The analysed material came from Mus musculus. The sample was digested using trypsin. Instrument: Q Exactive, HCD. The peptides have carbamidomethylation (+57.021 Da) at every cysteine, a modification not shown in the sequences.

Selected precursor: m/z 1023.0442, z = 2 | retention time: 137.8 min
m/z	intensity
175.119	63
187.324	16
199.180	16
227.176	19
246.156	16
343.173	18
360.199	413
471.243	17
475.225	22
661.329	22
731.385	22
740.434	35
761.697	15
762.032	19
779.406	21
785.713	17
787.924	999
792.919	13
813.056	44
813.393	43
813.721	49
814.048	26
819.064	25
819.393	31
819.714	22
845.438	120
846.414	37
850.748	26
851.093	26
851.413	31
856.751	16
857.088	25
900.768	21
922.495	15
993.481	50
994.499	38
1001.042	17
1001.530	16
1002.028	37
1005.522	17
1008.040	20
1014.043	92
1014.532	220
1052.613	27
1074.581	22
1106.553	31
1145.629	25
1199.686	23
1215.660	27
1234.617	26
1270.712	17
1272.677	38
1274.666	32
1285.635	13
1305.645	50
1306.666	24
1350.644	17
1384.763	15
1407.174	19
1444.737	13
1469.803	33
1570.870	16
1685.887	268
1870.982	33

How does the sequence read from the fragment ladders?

For the precursor at m/z 1023.0442 in charge state 2+, the neutral mass is 2044.074 Da.

From a start of water plus a proton (19.018), the y ions read from the C-terminal end:
y1 175.119: +156.101 = R
y2 246.156: +71.037 = A
y3 360.199: +114.043 = N
y4 475.225: +115.026 = D
y6 661.329: +186.104 = a gap consistent with S + V
y8 846.414: +185.085 = a gap consistent with A + N, or G + Q
y9 993.481: +147.067 = F
y10 1106.553: +113.072 = L/I
y11 1234.617: +128.064 = Q
y12 1305.645: +71.028 = A
From the final y ion to the whole peptide (MH+): 739.44 = a gap that this step does not resolve

b series, N-terminal end first, starting from the mass of a proton (1.007):
b2 227.176: +226.169 = maybe L/I + L/I
b4 471.243: +244.067 = a gap consistent with D + E
b6 740.434: +269.191 = a gap consistent with L/I + R
b 1052.613: +312.179 = a gap that this step does not resolve
b 1199.686: +147.073 = F
b 1270.712: +71.026 = A
b 1384.763: +114.051 = N
b 1570.870: +186.107 = a gap consistent with S + V
b 1685.887: +115.017 = D
b 1870.982: +185.095 = a gap consistent with A + N, or G + Q
Subtract the last b ion from the whole peptide (MH+, less water): 156.09 = R

Partial sequence: [gap 226.169][gap 244.067][gap 269.191]AQLFAN[gap 186.107]DNAR. Leu and Ile weigh the same, so both are written L.

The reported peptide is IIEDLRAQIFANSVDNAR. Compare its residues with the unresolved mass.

226.169 = II (calculated 226.168)
244.067 = ED (calculated 244.070)
269.191 = LR (calculated 269.185)
186.107 = SV (calculated 186.100)
The peptide's calculated mass is 2044.070 Da.

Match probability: 99%
Explained peaks:
  175.119 y1 +R
  246.156 y2 +A
  360.199 y3 +N
  475.225 y4 +D
  661.329 y6 +SV
  846.414 y8 +AN
  993.481 y9 +F
  1106.553 y10 +I
  1234.617 y11 +Q
  1305.645 y12 +A
  731.385 y13++ +R
  787.924 y14++ +L
  845.438 y15++ +D
  227.176 b2 +II
  471.243 b4 +ED
  740.434 b6 +LR
  1052.613 b9 +AQI
  1199.686 b10 +F
  1270.712 b11 +A
  1384.763 b12 +N
  1570.870 b14 +SV
  1685.887 b15 +D
  1870.982 b17 +NA
  343.173 y3-NH3
  1444.737 y13-NH3
  779.406 y14-NH3++
  922.495 b8-NH3
  199.180 a2
  1014.043 parent-H2O++
  1014.532 parent-NH3++